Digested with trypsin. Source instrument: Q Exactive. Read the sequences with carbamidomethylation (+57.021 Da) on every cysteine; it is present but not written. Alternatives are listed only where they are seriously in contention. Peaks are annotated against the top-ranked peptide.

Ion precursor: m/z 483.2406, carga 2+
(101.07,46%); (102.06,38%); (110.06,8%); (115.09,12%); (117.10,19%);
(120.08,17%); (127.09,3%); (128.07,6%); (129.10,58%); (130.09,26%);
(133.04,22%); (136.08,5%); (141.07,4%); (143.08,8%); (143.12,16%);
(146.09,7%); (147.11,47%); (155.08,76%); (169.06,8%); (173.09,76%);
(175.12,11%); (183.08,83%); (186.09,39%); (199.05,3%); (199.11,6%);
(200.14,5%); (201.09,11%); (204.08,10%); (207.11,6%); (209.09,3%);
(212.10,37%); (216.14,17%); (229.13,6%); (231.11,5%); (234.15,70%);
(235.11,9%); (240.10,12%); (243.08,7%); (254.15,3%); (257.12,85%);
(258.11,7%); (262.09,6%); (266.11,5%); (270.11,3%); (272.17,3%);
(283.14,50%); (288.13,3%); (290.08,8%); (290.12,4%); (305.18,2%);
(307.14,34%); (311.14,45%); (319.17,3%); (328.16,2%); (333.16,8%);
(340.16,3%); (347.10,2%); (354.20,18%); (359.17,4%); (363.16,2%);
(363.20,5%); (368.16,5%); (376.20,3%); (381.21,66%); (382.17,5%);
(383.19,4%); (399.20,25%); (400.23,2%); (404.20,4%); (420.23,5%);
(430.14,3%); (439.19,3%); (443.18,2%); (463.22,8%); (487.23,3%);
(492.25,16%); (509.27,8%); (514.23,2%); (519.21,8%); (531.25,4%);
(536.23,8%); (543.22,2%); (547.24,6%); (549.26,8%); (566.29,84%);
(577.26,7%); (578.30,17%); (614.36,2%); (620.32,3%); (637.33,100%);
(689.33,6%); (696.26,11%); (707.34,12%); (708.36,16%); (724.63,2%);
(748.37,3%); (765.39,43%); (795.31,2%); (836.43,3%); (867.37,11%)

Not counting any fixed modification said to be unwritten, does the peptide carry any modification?
The answer is no.

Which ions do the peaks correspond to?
[(147.11, "y_1 +K"), (234.15, "y_2 +S"), (381.21, "y_3 +F"), (509.27, "y_4 +Q"), (566.29, "y_5 +G"), (637.33, "y_6 +A"), (319.17, "y_6++"), (708.36, "y_7 +A"), (765.39, "y_8 +G"), (383.19, "y_8++"), (836.43, "y_9 +A"), (201.09, "b_2 +EA"), (258.11, "b_3 +G"), (129.10, "y_1-H2O"), (130.09, "y_1-NH3"), (216.14, "y_2-H2O"), (363.20, "y_3-H2O"), (492.25, "y_4-NH3"), (549.26, "y_5-NH3"), (748.37, "y_8-NH3"), (183.08, "b_2-H2O"), (240.10, "b_3-H2O"), (311.14, "b_4-H2O"), (382.17, "b_5-H2O"), (439.19, "b_6-H2O"), (102.06, "a_1"), (173.09, "a_2"), (115.09, "internal-AA-CO"), (143.08, "internal-AA"), (186.09, "internal-GQ"), (207.11, "internal-FS-CO"), (235.11, "internal-FS"), (257.12, "internal-AGQ"), (328.16, "internal-AAGQ"), (333.16, "internal-GQF"), (363.16, "internal-QFS"), (404.20, "internal-AGQF"), (120.08, "immonium F")]

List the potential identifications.
  EAGAAGQFSK | 0.99